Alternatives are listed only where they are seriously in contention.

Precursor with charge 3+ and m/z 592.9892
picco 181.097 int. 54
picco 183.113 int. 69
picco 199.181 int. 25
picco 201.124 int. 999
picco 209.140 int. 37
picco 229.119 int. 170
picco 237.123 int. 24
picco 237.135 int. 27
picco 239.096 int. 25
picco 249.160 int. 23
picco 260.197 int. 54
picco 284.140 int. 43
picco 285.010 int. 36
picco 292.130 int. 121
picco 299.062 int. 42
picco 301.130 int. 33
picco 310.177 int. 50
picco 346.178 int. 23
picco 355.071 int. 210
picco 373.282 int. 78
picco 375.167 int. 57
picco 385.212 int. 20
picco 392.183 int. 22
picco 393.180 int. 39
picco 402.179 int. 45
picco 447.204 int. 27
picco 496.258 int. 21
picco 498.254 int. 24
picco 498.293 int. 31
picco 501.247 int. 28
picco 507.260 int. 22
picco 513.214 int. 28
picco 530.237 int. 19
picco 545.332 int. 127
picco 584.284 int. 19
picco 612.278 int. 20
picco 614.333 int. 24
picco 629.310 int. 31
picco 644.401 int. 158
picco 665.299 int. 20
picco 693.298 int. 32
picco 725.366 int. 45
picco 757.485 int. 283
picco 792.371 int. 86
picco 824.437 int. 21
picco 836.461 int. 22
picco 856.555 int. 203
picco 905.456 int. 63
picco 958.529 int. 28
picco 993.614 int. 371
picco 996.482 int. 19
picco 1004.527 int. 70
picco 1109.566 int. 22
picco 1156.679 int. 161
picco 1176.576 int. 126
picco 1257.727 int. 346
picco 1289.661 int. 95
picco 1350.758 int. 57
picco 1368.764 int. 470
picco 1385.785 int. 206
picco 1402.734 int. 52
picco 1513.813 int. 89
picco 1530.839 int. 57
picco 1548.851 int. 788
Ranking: {"DLYQTYHVLVGDLIK": "firm"}
PTMs: none | Elemental formula: C83H129N19O24 | Calculated monoisotopic mass: 1775.9458 Da | Matched intensity: 76% | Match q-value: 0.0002 | Species: Saccharomyces cerevisiae
Explained peaks:
201.124 a2
209.140 int. HV-CO
229.119 b2
237.135 int. HV
260.197 y2
292.130 int. YQ
301.130 int. YH
373.282 y3
375.167 int. YQT-H2O
385.212 int. LVGD
392.183 b3
393.180 int. YQT
402.179 int. TYH
501.247 int. TYHV
530.237 int. QTYH
545.332 y5
644.401 y6
757.485 y7
856.555 y8
993.614 y9
1156.679 y10
1257.727 y11
1289.661 b11
1368.764 y12-NH3
1385.785 y12
1530.839 y13-H2O
1548.851 y13

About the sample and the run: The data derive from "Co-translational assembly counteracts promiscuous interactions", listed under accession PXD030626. In terms of species, the sample is from Saccharomyces cerevisiae. Strep-Tactin affinity pull-down eluates reduced (TCEP), alkylated (IAA), S-trap tryptic digestion, OASIS desalting; nano-LC C18 (50 cm) 90 min gradient, data-dependent HCD on Orbitrap Fusion Lumos. Proteins were subjected to digestion with trypsin. Note that the instrument was Orbitrap Fusion Lumos. Peaks come from MaxQuant's processed lists, in which most multiply charged fragments are given as 1+.